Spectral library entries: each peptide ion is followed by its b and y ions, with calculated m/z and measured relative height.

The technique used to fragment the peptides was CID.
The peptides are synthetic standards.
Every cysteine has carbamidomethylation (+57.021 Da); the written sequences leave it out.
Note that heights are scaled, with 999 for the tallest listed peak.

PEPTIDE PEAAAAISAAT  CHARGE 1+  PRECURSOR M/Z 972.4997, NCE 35
298.14;40 [b3],
369.18;60 [b4],
440.21;80 [b5],
511.25;310 [b6],
533.29;20 [y6],
604.33;10 [y7],
624.34;460 [b7],
675.37;20 [y8],
711.37;200 [b8],
746.40;30 [y9],
782.40;440 [b9],
853.44;999 [b10]

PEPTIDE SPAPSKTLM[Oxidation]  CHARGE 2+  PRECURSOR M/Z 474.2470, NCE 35
166.05;200 [y1],
185.09;220 [b2],
256.13;440 [b3],
279.14;20 [y2],
335.18;10 [b7^2],
346.69;220 [y6^2],
353.18;20 [b4],
380.18;30 [y3],
382.20;609 [y7^2],
391.72;430 [b8^2],
430.73;150 [y8^2],
508.28;20 [y4],
568.31;20 [b6],
595.31;90 [y5],
669.36;20 [b7],
692.36;999 [y6],
763.40;260 [y7],
782.44;220 [b8]

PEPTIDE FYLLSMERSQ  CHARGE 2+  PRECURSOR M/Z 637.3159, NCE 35
234.11;61 [y2],
311.14;307 [b2],
390.21;169 [y3],
424.22;492 [b3],
425.71;92 [y7^2],
482.25;92 [y8^2],
519.25;261 [y4],
520.77;61 [b8^2],
537.31;292 [b4],
563.78;154 [y9^2],
564.28;61 [b9^2],
624.34;200 [b5],
650.29;323 [y5],
737.32;999 [y6],
755.38;92 [b6],
850.41;461 [y7],
884.42;77 [b7],
963.49;400 [y8],
1040.52;215 [b8],
1126.56;77 [y9],
1127.56;200 [b9]

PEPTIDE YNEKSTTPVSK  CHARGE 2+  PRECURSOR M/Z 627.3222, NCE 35
234.14;160 [y2],
278.11;210 [b2],
333.21;20 [y3],
362.17;20 [b6^2],
407.16;210 [b3],
412.69;30 [b7^2],
424.25;30 [y8^2],
430.27;519 [y4],
461.22;20 [b8^2],
488.77;90 [y9^2],
510.75;20 [b9^2],
531.31;140 [y5],
535.25;60 [b4],
545.79;310 [y10^2],
554.27;20 [b10^2],
622.28;30 [b5],
632.36;80 [y6],
719.39;999 [y7],
723.33;50 [b6],
824.38;230 [b7],
847.49;470 [y8],
976.53;380 [y9],
1020.50;210 [b9],
1090.57;30 [y10],
1107.53;100 [b10]

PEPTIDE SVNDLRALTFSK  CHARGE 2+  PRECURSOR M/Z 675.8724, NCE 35
234.14;290 [y2],
301.15;30 [b3],
333.69;30 [y6^2],
343.19;50 [b6^2],
381.21;320 [y3],
411.75;20 [y7^2],
416.18;160 [b4],
468.29;829 [y8^2],
482.26;500 [y4],
485.77;30 [b9^2],
525.80;80 [y9^2],
529.26;40 [b5],
559.30;30 [b10^2],
582.82;689 [y10^2],
595.34;110 [y5],
602.82;40 [b11^2],
632.36;100 [y11^2],
666.38;999 [y6],
685.36;160 [b6],
756.40;150 [b7],
822.48;200 [y7],
869.48;779 [b8],
935.57;599 [y8],
970.53;579 [b9],
1050.59;120 [y9],
1117.60;799 [b10],
1164.64;270 [y10],
1204.63;529 [b11]

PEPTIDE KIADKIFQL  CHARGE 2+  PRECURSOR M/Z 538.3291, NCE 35
242.19;205 [b2],
260.16;64 [y2],
313.22;51 [b3],
382.22;13 [y6^2],
407.23;115 [y3],
408.75;38 [b7^2],
417.74;38 [y7^2],
428.25;230 [b4],
472.78;487 [b8^2],
474.28;13 [y8^2],
520.31;166 [y4],
556.35;77 [b5],
648.41;179 [y5],
669.43;179 [b6],
763.43;166 [y6],
816.50;307 [b7],
834.47;999 [y7],
944.56;38 [b8],
947.56;640 [y8]

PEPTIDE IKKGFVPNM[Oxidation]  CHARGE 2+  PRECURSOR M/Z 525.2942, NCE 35
166.05;40 [y1],
242.19;60 [b2],
280.10;60 [y2],
370.28;20 [b3],
377.15;999 [y3],
427.30;10 [b4],
442.77;50 [b8^2],
468.75;120 [y8^2],
476.22;200 [y4],
574.37;130 [b5],
673.44;899 [b6],
680.31;30 [y6],
770.49;30 [b7],
808.40;250 [y7],
884.54;90 [b8],
936.50;10 [y8]